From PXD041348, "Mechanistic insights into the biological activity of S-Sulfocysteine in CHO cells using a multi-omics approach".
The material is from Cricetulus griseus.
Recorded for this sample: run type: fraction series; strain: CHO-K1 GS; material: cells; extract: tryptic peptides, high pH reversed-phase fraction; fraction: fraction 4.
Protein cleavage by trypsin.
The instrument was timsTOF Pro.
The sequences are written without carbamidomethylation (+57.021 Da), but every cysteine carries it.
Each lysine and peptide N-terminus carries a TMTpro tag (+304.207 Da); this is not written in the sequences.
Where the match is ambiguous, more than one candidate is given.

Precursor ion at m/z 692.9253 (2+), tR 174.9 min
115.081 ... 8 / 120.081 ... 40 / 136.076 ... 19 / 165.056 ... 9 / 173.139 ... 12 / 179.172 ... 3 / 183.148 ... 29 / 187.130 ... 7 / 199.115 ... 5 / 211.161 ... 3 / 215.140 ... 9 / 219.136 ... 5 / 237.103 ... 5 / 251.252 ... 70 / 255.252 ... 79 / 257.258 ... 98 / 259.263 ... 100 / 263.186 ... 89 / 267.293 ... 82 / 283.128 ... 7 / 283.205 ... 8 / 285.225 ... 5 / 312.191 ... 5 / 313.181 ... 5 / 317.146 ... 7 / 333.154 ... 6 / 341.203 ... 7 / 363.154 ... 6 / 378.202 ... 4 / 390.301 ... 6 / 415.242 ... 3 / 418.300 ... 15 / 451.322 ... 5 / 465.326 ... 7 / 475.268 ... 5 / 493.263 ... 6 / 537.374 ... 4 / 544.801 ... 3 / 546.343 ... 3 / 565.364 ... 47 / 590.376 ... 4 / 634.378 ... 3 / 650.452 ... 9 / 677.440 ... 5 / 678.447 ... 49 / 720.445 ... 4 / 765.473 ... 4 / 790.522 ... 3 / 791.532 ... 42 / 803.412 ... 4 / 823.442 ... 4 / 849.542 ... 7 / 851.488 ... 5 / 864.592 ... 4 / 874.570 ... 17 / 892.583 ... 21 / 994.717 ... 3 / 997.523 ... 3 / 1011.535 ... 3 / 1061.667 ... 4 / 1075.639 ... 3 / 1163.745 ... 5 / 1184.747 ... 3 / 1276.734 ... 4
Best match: LFILTPLTY
ID confidence: firm
Runners-up: none
Mods: only the fixed ones; Theoretical neutral mass: 1383.8338 Da; Precursor error: +1.6 ppm; Matched intensity: 28%; Cleavages seen: 6 of 8; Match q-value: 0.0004; Precursor neutral mass: 1383.836 Da
Peak identities:
- y2, 283.128
- y4, 493.263
- b1, 418.300
- b2, 565.364
- b3, 678.447
- b4, 791.532
- b5, 892.583
- y3-H2O, 378.202
- b5-H2O, 874.570
- a1, 390.301
- a2, 537.374
- a3, 650.452
- int(LTP), 312.191
- imm F, 120.081
- imm Y, 136.076